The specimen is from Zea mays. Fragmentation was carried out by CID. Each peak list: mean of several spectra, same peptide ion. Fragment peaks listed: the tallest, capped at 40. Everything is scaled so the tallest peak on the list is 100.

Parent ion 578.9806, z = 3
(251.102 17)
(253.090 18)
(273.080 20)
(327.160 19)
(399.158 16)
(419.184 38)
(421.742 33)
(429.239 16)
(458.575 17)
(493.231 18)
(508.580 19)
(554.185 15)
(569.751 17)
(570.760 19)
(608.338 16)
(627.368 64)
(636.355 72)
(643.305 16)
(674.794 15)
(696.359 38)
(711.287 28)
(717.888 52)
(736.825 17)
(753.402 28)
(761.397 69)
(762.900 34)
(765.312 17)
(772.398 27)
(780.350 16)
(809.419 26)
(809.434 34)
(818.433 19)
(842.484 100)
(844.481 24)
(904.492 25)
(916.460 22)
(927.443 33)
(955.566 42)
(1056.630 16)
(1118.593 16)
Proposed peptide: VNSYGTGTIPDKEILK
Conf.: 90%
Alternatives: none found
Modified residues: none; Elemental formula: C77H127N19O26; Monoisotopic mass: 1733.9200 Da; Bonds covered: 7 of 15
Assigned peaks: 842.48 = y7, 636.36 = y12²⁺, 761.40 = y14²⁺, 627.37 = y12-H2O²⁺, 717.89 = y13²⁺, 955.57 = y8, 809.43 = y15-H2O²⁺, 421.74 = y7²⁺, 818.43 = y15²⁺, 251.10 = int SY, 1056.63 = y9, 780.35 = b8